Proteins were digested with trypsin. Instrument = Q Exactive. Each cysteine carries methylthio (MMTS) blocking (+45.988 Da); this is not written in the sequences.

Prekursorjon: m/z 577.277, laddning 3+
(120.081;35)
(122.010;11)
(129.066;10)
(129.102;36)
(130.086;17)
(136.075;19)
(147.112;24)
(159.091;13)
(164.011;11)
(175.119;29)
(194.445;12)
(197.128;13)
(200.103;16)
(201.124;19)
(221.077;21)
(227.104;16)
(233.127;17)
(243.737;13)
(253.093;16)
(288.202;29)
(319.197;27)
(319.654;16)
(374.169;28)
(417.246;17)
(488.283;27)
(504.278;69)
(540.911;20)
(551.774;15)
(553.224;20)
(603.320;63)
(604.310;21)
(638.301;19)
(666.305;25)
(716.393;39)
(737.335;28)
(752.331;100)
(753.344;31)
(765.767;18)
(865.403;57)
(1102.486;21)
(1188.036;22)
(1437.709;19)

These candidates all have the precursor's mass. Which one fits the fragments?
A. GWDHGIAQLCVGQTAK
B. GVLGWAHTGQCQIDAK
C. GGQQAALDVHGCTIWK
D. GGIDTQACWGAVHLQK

Answer A: GWDHGIAQLCVGQTAK. Matching b and y ions: 8 for A, 1 for B, 2 for C and 1 for D.

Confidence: almost certain
Annotation: 129.102 = y1-H2O; 130.086 = y1-NH3; 147.112 = y1; 159.091 = immonium W; 201.124 = y2-NH3; 319.197 = y3; 504.278 = y5; 553.224 = b5; 638.301 = a6; 666.305 = b6; 737.335 = b7; 752.331 = y7; 865.403 = b8